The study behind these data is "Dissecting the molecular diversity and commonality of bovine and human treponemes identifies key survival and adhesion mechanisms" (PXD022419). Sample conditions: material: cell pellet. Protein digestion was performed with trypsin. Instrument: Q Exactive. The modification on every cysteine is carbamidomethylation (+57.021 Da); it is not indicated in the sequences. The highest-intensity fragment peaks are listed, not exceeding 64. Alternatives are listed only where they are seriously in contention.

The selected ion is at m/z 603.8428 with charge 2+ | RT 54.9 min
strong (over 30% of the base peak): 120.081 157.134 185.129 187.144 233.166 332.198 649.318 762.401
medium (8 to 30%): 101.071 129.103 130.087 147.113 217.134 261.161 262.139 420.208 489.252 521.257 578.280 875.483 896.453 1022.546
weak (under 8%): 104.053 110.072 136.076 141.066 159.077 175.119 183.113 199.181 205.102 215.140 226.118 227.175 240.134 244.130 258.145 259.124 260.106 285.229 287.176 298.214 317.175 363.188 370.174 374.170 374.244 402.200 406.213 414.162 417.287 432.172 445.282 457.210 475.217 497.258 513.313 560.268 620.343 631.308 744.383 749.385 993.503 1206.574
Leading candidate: AIFLLAGTGTDK (confidence 99%)
Elemental formula: C55H91N13O17
Matched intensity: 73%
Protein match: UDP-N-acetylmuramoylalanine--D-glutamate ligase (murD, A0AA87NQ81)
Location: 387-398
Order not fixed by the main ion series: A1-I2
Fragment assignments: imm(F) = 120.081, a2 = 157.134, b2 = 185.129, y7 = 649.318, y8 = 762.401, b3 = 332.198, int. IF-28 = 233.166, y6 = 578.280, int. IF = 261.161, y1-18 = 129.103, y1 = 147.113, y4 = 420.208, y2 = 262.139, y9 = 875.483, y10 = 1022.546, y1-17 = 130.087, y5 = 521.257, y7-18 = 631.308, y8-18 = 744.383, int. LL-28 = 199.181, y3 = 363.188, int. GT = 159.077, int. IFL = 374.244, int. LL = 227.175, y6-18 = 560.268, b4 = 445.282, y4-18 = 402.200, int. LLA = 298.214, y2-18 = 244.130, int. GT-18 = 141.066, a4 = 417.287
Another precursor seems to contribute: TIPFETIMQK/2 at m/z 604.33, with b2 = 215.140, y3 = 406.213, y5 = 620.343, y6 = 749.385, y7 = 896.453, y8 = 993.503